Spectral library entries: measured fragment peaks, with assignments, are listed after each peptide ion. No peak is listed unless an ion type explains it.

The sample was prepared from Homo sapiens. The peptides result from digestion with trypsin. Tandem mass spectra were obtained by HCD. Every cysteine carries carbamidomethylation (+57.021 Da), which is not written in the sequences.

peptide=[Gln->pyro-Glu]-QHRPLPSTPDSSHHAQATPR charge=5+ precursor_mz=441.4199
185.092, 113 (int(PS)); 203.103, 63 (b3(2+)); 213.086, 192 (int(PD)); 221.103, 65 (a2);
249.097, 160 (b2); 251.629, 174 (b4(2+)); 255.144, 92 (y2-NH3); 268.128, 154 (int(PST-H2O));
272.171, 391 (y2); 286.139, 63 (int(PST)); 308.171, 478 (b5(2+)); 356.697, 137 (b6(2+));
364.515, 105 (y10(3+)); 373.217, 124 (y3); 390.708, 214 (y7(2+)); 391.208, 582 (b7-H2O(2+));
400.213, 255 (b7(2+)); 405.198, 400 (b3); 435.208, 445 (y12(3+)); 444.255, 242 (y4);
450.734, 103 (b8(2+)); 459.237, 307 (y8(2+)); 502.755, 153 (y9(2+)); 530.252, 146 (y15(3+));
537.264, 83 (y10-H2O(2+)); 546.269, 486 (y10(2+)); 572.316, 215 (y5); 587.342, 188 (a5);
594.778, 81 (y11-H2O(2+)); 597.326, 155 (b5-H2O); 603.782, 532 (y11(2+)); 615.334, 999 (b5);
643.803, 98 (b12(2+)); 652.309, 704 (y12(2+)); 702.836, 79 (y13(2+)); 746.350, 107 (y14(2+));
780.408, 346 (y7); 799.415, 155 (b7); 900.459, 98 (b8)
Confidence: 0.99